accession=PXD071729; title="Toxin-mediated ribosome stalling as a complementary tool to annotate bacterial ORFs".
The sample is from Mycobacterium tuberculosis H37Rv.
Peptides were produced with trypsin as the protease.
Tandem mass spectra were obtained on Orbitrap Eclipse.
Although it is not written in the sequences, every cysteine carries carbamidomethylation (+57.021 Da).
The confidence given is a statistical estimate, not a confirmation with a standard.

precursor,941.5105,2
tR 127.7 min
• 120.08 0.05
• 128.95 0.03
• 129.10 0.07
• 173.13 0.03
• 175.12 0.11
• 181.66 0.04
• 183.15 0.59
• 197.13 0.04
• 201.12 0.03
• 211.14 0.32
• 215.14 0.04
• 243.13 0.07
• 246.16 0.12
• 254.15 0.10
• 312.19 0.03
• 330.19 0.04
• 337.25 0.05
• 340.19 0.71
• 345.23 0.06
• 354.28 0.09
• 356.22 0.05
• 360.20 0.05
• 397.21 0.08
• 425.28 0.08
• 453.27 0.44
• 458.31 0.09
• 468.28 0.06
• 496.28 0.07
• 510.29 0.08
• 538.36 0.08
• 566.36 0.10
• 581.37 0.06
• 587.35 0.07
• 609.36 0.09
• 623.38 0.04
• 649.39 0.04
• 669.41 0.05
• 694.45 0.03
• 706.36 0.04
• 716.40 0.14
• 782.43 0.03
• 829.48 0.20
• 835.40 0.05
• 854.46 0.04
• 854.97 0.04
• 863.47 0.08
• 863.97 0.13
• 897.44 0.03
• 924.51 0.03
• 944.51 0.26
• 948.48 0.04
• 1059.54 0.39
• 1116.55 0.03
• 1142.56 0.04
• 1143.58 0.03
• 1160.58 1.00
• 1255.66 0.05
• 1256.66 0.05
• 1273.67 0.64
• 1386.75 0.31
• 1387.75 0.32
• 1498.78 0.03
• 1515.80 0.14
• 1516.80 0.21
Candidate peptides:
  GVPIELLTDDIEELVAR, probability 99%
Mods: none; Formula: C83H140N20O29; Precursor mass error: -1.6 ppm; Intensity explained: 85%; Cleavages seen: 15 of 16; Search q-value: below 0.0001; Protein match: Homoserine dehydrogenase (hom, P9WPX1); Protein positions: 56-72; Order not shown by the fragments: G1-V2
Peak labels: 1160.58 [y10]; 340.19 [int. PIE]; 1273.67 [y11]; 183.15 [int. PI-CO]; 453.27 [int. PIEL]; 1059.54 [y9]; 1387.75 [y12 isotope]; 211.14 [int. PI]; 1386.75 [y12]; 944.51 [y8]; 1516.80 [y13 isotope]; 829.48 [y7]; 1515.80 [y13]; 716.40 [y6]; 863.97 [y15++ isotope]; 246.16 [y2]; 175.12 [y1]; 566.36 [int. PIELL]; 254.15 [b3]; 458.31 [y4]; 609.36 [b6]; 863.47 [y15++]; 587.35 [y5]; 129.10 [a2]; 243.13 [int. IE]; 496.28 [b5]; 581.37 [a6]; 468.28 [a5]; 345.23 [y3]; 1256.66 [y11-H2O isotope]; 1255.66 [y11-H2O]; 356.22 [int. IEL]; 215.14 [int. LT]; 197.13 [int. VP]; 1498.78 [y13-NH3]